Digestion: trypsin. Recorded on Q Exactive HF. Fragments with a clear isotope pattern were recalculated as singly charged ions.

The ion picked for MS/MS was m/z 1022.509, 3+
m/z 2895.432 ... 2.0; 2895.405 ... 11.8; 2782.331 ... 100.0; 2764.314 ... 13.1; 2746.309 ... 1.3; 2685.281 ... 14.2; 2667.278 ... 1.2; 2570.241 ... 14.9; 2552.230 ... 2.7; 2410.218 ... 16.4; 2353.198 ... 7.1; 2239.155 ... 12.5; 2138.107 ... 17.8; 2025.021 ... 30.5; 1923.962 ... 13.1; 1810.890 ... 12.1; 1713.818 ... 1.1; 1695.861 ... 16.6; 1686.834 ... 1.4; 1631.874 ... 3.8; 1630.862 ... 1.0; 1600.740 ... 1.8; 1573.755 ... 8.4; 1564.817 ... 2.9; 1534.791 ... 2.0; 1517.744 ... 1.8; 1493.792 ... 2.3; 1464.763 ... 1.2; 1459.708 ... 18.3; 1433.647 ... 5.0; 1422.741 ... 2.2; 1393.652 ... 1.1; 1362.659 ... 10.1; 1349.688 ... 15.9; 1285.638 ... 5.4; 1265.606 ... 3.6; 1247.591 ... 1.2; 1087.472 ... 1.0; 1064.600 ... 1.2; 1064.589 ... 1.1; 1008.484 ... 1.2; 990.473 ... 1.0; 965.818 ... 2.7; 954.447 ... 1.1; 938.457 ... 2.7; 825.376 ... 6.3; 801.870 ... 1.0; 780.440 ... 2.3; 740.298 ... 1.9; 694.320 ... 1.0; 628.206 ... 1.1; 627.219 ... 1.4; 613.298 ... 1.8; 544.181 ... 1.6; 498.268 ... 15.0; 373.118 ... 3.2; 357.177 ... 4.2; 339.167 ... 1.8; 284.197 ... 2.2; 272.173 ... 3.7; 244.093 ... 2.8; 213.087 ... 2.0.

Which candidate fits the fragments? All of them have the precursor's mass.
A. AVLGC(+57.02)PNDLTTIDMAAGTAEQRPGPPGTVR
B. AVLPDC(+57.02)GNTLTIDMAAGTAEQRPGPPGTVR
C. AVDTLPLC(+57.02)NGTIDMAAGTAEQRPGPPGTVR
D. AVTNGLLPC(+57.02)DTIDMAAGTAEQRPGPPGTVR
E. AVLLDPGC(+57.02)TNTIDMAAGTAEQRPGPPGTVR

Answer B: AVLPDC(+57.02)GNTLTIDMAAGTAEQRPGPPGTVR.

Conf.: 0.99
Ions assigned: 780.440: y8; 1064.600: y10; 1422.741: y14; 1493.792: y15; 1564.817: y16; 1695.861: y17; 1810.890: y18; 1923.962: y19; 2025.021: y20; 2138.107: y21; 2239.155: y22; 2353.198: y23; 2410.218: y24; 2570.241: y25; 1285.638: y25²⁺; 2685.281: y26; 2782.331: y27; 2895.405: y28; 284.197: b3; 2552.230: y25-H2O; 2667.278: y26-H2O; 2764.314: y27-H2O; 213.087: PD internal; 373.118: PDC(+57.02) internal; 544.181: PDC(+57.02)GN internal